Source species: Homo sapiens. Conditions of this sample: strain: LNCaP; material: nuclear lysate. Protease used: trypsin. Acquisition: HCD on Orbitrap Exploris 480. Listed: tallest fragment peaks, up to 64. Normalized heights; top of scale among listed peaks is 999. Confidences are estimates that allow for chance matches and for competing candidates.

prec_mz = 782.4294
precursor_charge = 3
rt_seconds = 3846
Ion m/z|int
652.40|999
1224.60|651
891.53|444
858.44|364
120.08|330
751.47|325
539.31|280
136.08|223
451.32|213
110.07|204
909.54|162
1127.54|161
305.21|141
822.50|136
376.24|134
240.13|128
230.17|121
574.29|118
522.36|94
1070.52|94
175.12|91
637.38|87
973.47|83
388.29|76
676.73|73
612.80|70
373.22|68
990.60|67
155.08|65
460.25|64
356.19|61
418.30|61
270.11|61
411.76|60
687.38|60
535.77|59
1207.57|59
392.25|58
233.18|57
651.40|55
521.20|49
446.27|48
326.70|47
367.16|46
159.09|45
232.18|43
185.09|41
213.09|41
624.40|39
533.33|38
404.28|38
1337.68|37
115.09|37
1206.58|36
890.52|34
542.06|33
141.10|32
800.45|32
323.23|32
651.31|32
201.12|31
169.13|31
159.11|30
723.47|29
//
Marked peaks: y1+ (175.12), y3+ (373.22), y4+ (460.25), y5+ (574.29), y6+ (687.38), y8+ (858.44), y9+ (973.47), y10+ (1070.52), y10++ (535.77), y11+ (1127.54), y12+ (1224.60), y12++ (612.80), y13+ (1337.68), b1+ (392.25), b2+ (539.31), b3+ (652.40), b4+ (751.47), b5+ (822.50), b6+ (909.54), y3-NH3+ (356.19), y12-H2O+ (1206.58), y12-NH3+ (1207.57), b6-H2O+ (891.53), b7-H2O+ (990.60), a3+ (624.40), a4+ (723.47), int PG (155.08), int SP (185.09), int PD (213.09), int GPD (270.11), int PGPD (367.16), F immonium (120.08), cleaved tag (305.21)
Match: [+304.2071]-SFLVASVLPGPDGNINSPTR (confidence 99%)
Precursor error: -2.0 ppm | Organism: Homo sapiens | Precursor neutral mass: 2344.266 Da | Order not shown by the fragments: G13-N14, P18-T19